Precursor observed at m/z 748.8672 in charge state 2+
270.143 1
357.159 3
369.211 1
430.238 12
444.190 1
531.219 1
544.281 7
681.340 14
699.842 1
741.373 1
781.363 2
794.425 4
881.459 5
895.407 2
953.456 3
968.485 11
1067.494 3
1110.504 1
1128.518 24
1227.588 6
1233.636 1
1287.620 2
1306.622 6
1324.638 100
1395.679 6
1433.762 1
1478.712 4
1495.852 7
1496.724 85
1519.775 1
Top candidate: TAPVC(+57.02)SSIHNPTGR
Estimated confidence: 0.99
Calculated mass: 1495.7202 Da | Precursor mass error: -0.2 ppm | Explained intensity: 93% | Protein match: Protein arginine N-methyltransferase 5 (Prmt5, Q8CIG8) | Protein's organism: Mus musculus | Measured neutral mass: 1495.720 Da
Matched peaks:
| m/z | ion |
|---|---|
| 270.143 | b3 |
| 357.159 | internal PVC(+57.02) |
| 369.211 | b4 |
| 430.238 | y4 |
| 444.190 | internal PVC(+57.02)S |
| 531.219 | internal PVC(+57.02)SS |
| 544.281 | y5 |
| 681.340 | y6 |
| 794.425 | y7 |
| 881.459 | y8 |
| 953.456 | b9 |
| 968.485 | y9 |
| 1067.494 | b10 |
| 1110.504 | y10-H2O |
| 1128.518 | y10 |
| 1227.588 | y11 |
| 1306.622 | y12-H2O |
| 1324.638 | y12 |
| 1395.679 | y13 |
| 1496.724 | p |

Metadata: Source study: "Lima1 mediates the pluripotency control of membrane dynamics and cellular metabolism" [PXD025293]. The sample was taken from Mus musculus. Conditions of this sample: treatment: proximity-dependent biotinylation of Lima1 interactors; extract: anti-biotin antibody enrichment of biotinylated peptides. Cleavage enzyme: trypsin. Instrument | timsTOF Pro. Processing: isotope clusters collapsed and converted to charge 1; other peaks left as measured.